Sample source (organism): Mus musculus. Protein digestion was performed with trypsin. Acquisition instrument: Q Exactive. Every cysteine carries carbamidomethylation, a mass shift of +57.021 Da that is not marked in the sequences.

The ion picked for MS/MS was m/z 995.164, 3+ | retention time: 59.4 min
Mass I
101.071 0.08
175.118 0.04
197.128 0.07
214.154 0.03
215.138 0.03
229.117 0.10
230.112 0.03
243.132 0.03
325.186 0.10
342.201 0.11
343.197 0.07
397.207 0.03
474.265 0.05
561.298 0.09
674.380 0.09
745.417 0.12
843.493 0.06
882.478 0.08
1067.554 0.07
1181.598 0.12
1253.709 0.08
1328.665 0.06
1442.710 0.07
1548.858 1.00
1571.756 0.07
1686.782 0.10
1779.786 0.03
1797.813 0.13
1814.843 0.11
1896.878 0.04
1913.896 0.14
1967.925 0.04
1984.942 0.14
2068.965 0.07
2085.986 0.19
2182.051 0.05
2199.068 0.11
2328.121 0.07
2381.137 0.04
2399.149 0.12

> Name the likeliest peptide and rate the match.
- LTQLEAELTAVQDENFNANHALSGLER | confident

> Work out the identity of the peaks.
175.118: y1+
474.265: y4+
561.298: y5+
674.380: y6+
745.417: y7+
882.478: y8+
1067.554: y10+
1181.598: y11+
1328.665: y12+
1442.710: y13+
1571.756: y14+
1686.782: y15+
1814.843: y16+
1913.896: y17+
1984.942: y18+
2085.986: y19+
2199.068: y20+
2328.121: y21+
2399.149: y22+
215.138: b2+
343.197: b3+
1797.813: y16-NH3+
1896.878: y17-NH3+
1967.925: y18-NH3+
2068.965: y19-NH3+
2182.051: y20-NH3+
2381.137: y22-H2O+
197.128: b2-H2O+
325.186: b3-H2O+
230.112: internal TQ
243.132: internal LE
101.071: imm Q
Probable co-eluting peptide: VELVPPTPAEIPTAIQSVK [z=2] - b2+ 229.117, b3+ 342.201, y8+ 843.493, y12+ 1253.709, y15+ 1548.858